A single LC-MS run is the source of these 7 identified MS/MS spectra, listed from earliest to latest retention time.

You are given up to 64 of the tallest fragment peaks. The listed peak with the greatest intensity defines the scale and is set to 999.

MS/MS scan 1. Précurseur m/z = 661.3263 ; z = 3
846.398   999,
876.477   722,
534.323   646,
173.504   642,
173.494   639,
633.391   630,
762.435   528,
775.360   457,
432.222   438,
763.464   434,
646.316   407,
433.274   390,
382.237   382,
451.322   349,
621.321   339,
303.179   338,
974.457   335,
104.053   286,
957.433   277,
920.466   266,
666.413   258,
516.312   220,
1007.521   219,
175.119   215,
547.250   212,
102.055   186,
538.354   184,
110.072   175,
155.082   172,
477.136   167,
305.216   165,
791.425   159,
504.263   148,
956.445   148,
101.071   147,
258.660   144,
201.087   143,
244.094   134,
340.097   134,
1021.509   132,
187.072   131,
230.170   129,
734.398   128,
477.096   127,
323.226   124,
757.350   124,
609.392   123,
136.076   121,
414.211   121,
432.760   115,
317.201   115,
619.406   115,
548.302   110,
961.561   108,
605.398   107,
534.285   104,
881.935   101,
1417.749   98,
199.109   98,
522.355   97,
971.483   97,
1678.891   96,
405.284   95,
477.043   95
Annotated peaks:
* 846.398 = y7
* 876.477 = b5
* 534.323 = b2
* 633.391 = b3
* 762.435 = b4
* 775.360 = y6
* 432.222 = y3
* 646.316 = y5
* 433.274 = b1
* 303.179 = y2
* 974.457 = y8
* 104.053 = Imm-M
* 957.433 = y8-NH3
* 516.312 = b2-H2O
* 1007.521 = b6
* 175.119 = y1
* 547.250 = y4
* 102.055 = Imm-E
* 305.216 = whole tag
* 956.445 = y8-H2O
* 101.071 = Imm-Q
* 201.087 = internal-AE
* 244.094 = internal-EN
* 757.350 = y6-H2O
* 414.211 = y3-H2O
* 605.398 = a3
* 405.284 = a1
Plausible peptides:
* [TMTpro]-QTVENMQAEVDEQR at M+1 [very strong, 99%]
Mods: a TMTpro tag on the N-terminus
Elemental formula: C74[13C]7H134N22[15N]2O31S
Calculated monoisotopic mass: 1979.9543 Da
From protein: TBC1 domain family member 31 (Tbc1d31, Q6NXY1)
Location: 707-720
Taxon: Mus musculus

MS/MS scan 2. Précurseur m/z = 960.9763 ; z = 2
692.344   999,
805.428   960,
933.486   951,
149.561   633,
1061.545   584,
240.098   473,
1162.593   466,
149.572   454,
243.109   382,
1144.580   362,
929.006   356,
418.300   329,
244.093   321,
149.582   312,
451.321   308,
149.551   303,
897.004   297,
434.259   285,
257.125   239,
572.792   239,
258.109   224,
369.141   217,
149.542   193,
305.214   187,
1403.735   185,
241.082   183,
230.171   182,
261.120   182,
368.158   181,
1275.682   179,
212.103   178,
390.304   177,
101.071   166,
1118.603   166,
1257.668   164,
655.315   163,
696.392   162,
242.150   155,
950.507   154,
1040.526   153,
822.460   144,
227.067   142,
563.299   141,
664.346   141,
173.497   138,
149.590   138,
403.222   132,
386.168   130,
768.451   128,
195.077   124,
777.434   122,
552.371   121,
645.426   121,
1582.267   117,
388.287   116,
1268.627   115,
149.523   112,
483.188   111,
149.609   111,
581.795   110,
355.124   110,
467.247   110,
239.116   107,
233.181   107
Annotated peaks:
* 692.344 = b3
* 805.428 = b4
* 933.486 = b5
* 1061.545 = b6
* 1162.593 = b7
* 243.109 = y2-H2O
* 1144.580 = b7-H2O
* 244.093 = y2-NH3
* 434.259 = b1
* 305.214 = whole tag
* 1403.735 = b9
* 261.120 = y2
* 368.158 = internal-QQE-H2O
* 1275.682 = b8
* 101.071 = Imm-Q
* 1257.668 = b8-H2O
* 563.299 = b2
* 664.346 = a3
* 386.168 = internal-QQE
* 777.434 = a4
Plausible peptides:
* [TMTpro]-EEELQQTLQQEQN [very strong, 99%]
Mods: a TMTpro tag on the N-terminus
Elemental formula: C73[13C]7H130N20[15N]2O32
Calculated monoisotopic mass: 1919.9397 Da
Error: -0.9 ppm
From protein: Plectin (Plec, Q9QXS1)
Location: 2207-2219
Taxon: Mus musculus

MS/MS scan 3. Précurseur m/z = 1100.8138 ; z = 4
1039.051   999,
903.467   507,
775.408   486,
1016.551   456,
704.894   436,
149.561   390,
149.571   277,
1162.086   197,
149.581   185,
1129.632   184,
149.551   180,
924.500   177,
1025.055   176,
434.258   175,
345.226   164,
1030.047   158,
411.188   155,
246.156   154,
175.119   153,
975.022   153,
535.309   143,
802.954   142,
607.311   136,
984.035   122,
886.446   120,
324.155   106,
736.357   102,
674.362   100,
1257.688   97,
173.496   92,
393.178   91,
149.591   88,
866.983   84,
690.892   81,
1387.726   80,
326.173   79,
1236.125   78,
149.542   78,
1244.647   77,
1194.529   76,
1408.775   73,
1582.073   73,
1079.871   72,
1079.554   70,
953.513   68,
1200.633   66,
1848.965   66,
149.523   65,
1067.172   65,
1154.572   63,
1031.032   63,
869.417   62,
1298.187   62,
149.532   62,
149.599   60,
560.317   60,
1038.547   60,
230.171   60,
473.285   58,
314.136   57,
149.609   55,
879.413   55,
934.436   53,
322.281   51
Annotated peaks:
* 1039.051 = b13^2+
* 903.467 = y9
* 775.408 = y8
* 1016.551 = y10
* 704.894 = b7^2+
* 1162.086 = y22^2+
* 1129.632 = y11
* 924.500 = b11^2+
* 434.258 = b1
* 345.226 = y3
* 1030.047 = b13-H2O^2+
* 411.188 = internal-PPES
* 246.156 = y2
* 175.119 = y1
* 975.022 = b12^2+
* 535.309 = b2
* 802.954 = b9^2+
* 607.311 = internal-PPESPV
* 886.446 = y9-NH3
* 324.155 = internal-PPE
* 674.362 = y7
* 1257.688 = y12
* 866.983 = b10^2+
* 326.173 = internal-PVE
* 1408.775 = b7
* 1200.633 = b16^2+
* 560.317 = y6
* 473.285 = y5
* 314.136 = internal-PES
Plausible peptides:
* [TMTpro]-ETPSC[Carbamidomethyl]PK[TMTpro]PVQDTQPPESPVENSEQLLQTNSGAVAR at M+1 [strong, 95%]
Mods: a TMTpro tag on the N-terminus, carbamidomethylation on C5 and a TMTpro tag on K7
Elemental formula: C174[13C]14H306N48[15N]4O66S
Calculated monoisotopic mass: 4398.2259 Da
From protein: Mitochondrial antiviral-signaling protein (Mavs, Q8VCF0)
Location: 136-170
Taxon: Mus musculus

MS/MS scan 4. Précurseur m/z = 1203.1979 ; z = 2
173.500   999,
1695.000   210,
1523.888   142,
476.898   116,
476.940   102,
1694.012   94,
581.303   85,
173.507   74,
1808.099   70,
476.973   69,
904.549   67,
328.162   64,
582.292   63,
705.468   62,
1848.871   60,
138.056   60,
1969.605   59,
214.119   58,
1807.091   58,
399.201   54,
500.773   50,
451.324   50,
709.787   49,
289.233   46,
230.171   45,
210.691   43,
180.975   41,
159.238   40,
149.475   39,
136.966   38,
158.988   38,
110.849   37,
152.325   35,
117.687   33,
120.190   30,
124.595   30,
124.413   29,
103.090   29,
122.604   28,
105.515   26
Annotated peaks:
* 1523.888 = y11
* 1694.012 = y13
* 581.303 = b6-H2O
* 1808.099 = y14 isotope
* 328.162 = b3
* 582.292 = b6-NH3
* 214.119 = b2
* 1807.091 = y14
* 399.201 = b4
* 451.324 = y1
Plausible peptides:
* VNNASLIGLGYTQTLRPGVK[TMTpro] [strong, 90%]
Mods: a TMTpro tag on K20
Elemental formula: C101[13C]7H182N28[15N]2O31
Calculated monoisotopic mass: 2404.3763 Da
Error: +2.1 ppm
From protein: Non-selective voltage-gated ion channel VDAC3 (Vdac3, Q60931)
Location: 237-256
Taxon: Mus musculus

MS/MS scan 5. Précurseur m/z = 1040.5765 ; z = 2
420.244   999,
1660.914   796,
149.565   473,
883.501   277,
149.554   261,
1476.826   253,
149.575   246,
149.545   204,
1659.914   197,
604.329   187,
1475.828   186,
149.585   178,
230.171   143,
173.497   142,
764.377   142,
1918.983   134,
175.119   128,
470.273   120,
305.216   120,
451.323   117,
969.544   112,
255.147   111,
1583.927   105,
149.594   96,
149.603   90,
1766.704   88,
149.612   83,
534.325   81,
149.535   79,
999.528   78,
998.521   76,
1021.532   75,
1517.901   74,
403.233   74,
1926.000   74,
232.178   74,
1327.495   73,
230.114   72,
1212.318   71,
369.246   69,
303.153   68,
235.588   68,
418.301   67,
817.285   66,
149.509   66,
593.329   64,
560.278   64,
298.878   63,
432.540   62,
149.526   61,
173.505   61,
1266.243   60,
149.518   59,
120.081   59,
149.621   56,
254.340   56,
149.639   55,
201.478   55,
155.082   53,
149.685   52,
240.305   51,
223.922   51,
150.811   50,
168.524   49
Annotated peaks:
* 420.244 = b1
* 1660.914 = y16 isotope
* 883.501 = y8
* 1476.826 = y14 isotope
* 1659.914 = y16
* 604.329 = b3
* 1475.828 = y14
* 175.119 = y1
* 470.273 = y4
* 305.216 = whole tag
* 255.147 = y2-NH3
* 999.528 = y9 isotope
* 998.521 = y9
* 593.329 = internal-PGPLID
Plausible peptides:
* [TMTpro]-DPSPGPLIDVSNIPTPR at M+1 [strong, 90%]
Mods: a TMTpro tag on the N-terminus
Elemental formula: C86[13C]7H152N22[15N]2O29
Calculated monoisotopic mass: 2078.1333 Da
From protein: Exocyst complex component 4 (Exoc4, O35382)
Location: 224-240
Taxon: Mus musculus

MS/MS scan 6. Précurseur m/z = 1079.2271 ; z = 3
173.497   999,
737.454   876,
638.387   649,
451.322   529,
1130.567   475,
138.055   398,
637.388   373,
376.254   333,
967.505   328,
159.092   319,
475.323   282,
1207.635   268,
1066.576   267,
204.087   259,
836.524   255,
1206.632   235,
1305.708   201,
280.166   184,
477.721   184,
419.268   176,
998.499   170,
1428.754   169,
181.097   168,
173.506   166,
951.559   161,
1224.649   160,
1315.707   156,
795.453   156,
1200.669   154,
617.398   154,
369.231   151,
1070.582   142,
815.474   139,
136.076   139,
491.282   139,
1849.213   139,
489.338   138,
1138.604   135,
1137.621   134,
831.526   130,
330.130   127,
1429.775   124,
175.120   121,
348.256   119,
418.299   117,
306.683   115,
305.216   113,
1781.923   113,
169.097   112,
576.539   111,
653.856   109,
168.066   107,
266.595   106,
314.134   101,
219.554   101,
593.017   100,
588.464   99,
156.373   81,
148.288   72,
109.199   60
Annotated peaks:
* 737.454 = b4
* 638.387 = b3
* 451.322 = y1
* 1130.567 = y8
* 637.388 = y3
* 376.254 = b1
* 967.505 = y7
* 475.323 = b2
* 1207.635 = b9-H2O isotope
* 1066.576 = b7
* 836.524 = b5
* 1206.632 = b9-H2O
* 1305.708 = b10-H2O
* 951.559 = b6
* 1224.649 = b9
* 795.453 = y5
* 136.076 = Imm-Y
* 1137.621 = b8
* 330.130 = internal-VDD
* 348.256 = a1
* 305.216 = whole tag
* 314.134 = internal-DPT
Plausible peptides:
* [TMTpro]-AVYVVDDASVLGAQDPTVYGDSAGEK[TMTpro] at M+1 [strong, 95%]
Mods: a TMTpro tag on the N-terminus and a TMTpro tag on K26
Elemental formula: C130[13C]14H226N30[15N]4O49
Calculated monoisotopic mass: 3233.6589 Da
From protein: Protein KTI12 homolog (Kti12, Q9D1R2)
Location: 31-56
Taxon: Mus musculus

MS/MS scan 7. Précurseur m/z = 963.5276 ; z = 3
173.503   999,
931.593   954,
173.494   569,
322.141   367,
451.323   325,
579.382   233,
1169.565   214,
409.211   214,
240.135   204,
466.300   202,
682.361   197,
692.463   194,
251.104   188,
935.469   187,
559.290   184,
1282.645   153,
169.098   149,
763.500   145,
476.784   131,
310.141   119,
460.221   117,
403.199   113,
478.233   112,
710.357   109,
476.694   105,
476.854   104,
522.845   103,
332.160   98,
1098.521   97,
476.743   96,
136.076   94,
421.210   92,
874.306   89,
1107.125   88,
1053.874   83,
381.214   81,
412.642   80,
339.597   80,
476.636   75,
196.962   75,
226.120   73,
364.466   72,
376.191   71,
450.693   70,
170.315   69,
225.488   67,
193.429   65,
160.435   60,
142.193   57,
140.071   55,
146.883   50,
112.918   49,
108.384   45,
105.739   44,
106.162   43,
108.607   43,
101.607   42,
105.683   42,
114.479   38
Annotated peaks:
* 931.593 = y6
* 322.141 = b3
* 451.323 = y1
* 579.382 = y2
* 409.211 = internal-VPPD
* 240.135 = internal-PAA
* 466.300 = y6^2+
* 692.463 = y3
* 251.104 = b2
* 559.290 = b6-H2O
* 763.500 = y4
* 310.141 = internal-PPD
* 403.199 = b4-H2O
* 522.845 = y7^2+
* 332.160 = internal-PAY
* 136.076 = Imm-Y
* 421.210 = b4
* 1107.125 = y19^2+
* 226.120 = internal-GPA
Plausible peptides:
* SYAVVGVPPDVMGIGPAYAIPAALQK[TMTpro] [strong, 90%]
Mods: a TMTpro tag on K26
Elemental formula: C128[13C]7H215N29[15N]2O36S
Calculated monoisotopic mass: 2887.5842 Da
Error: -8.0 ppm

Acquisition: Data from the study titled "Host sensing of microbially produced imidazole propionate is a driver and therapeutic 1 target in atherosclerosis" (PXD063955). This one is from Mus musculus. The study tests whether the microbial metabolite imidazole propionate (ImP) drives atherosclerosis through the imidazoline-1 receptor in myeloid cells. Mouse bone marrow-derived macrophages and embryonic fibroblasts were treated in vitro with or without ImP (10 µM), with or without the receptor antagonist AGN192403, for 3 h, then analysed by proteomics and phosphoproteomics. The protease here was trypsin. How were the spectra acquired? On Orbitrap Fusion, using HCD.